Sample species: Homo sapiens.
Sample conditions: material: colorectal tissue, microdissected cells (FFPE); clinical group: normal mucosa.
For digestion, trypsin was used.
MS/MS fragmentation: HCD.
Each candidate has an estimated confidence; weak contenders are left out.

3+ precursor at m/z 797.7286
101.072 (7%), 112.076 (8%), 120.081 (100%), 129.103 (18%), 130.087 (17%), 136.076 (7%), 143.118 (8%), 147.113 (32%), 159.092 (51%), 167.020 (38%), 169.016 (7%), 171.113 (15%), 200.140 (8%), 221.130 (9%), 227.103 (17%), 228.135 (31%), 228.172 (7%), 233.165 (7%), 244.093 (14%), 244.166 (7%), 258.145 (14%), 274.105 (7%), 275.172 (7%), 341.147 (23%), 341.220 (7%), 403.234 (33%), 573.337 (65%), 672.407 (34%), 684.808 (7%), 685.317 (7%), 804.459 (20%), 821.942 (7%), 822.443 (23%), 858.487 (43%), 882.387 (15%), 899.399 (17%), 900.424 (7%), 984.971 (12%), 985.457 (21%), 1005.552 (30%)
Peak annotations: 147.113: y1 +K, 275.172: y2 +Q, 403.234: y4 +GA, 573.337: y6 +GI, 672.407: y7 +V, 858.487: y8 +W, 1005.552: y9 +F, 228.135: b2 +QV, 341.220: b3 +I, 129.103: y1-H2O, 130.087: y1-NH3, 258.145: y2-NH3, 882.387: b8-NH3, 101.072: a1, 200.140: a2, 143.118: internal GI-CO, 171.113: internal GI, 227.103: internal EP, 244.093: internal NE, 341.147: internal PEN, 120.081: immonium F, 159.092: immonium W
Candidates: {"QVINEGEEPENFFWVGIGAQK": "99%"}
Elemental formula: C109H159N27O34 | Theoretical neutral mass: 2390.1543 Da | Error: +4.1 ppm | Explained intensity: 73% | Cleavages seen: 9 of 20 | Species: Homo sapiens | Order taken from the database: Q1-V2, N4-F12, G16-I17, G18-A19